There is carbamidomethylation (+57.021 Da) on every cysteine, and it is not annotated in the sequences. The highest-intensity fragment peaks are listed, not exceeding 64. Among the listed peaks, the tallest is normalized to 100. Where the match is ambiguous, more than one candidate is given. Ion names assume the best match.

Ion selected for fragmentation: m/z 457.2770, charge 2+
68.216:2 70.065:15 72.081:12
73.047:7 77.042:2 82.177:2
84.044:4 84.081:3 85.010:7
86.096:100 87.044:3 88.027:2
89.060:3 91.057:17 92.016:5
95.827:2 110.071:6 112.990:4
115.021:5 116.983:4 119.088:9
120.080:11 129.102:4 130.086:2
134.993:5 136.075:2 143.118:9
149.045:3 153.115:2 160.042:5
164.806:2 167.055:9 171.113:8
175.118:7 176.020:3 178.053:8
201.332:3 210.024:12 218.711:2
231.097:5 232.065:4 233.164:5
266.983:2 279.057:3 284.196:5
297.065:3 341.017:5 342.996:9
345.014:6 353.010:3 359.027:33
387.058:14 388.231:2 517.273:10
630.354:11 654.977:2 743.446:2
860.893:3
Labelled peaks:
| m/z | ion |
|---|---|
| 175.118 | y1 +R |
| 388.231 | y3 +NV |
| 517.273 | y4 +E |
| 630.354 | y5 +L |
| 743.446 | y6 +L |
| 171.113 | b2 +LG |
| 284.196 | b3 +L |
| 143.118 | a2 |
| 72.081 | V immonium |
| 84.044 | E-18 immonium |
| 86.096 | L/I immonium |
Call: LGLLENVR (65%)
Observed mass: 912.539 Da

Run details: The sample was sourced from Mus musculus. The sample: strain: C57BL/6J; material: testis; time: 8 weeks of age; extract: calmodulin immunoprecipitation eluate. Proteins were proteolysed with trypsin. The data come from Q Exactive HF. Note that fragments of known charge are reported as if singly charged.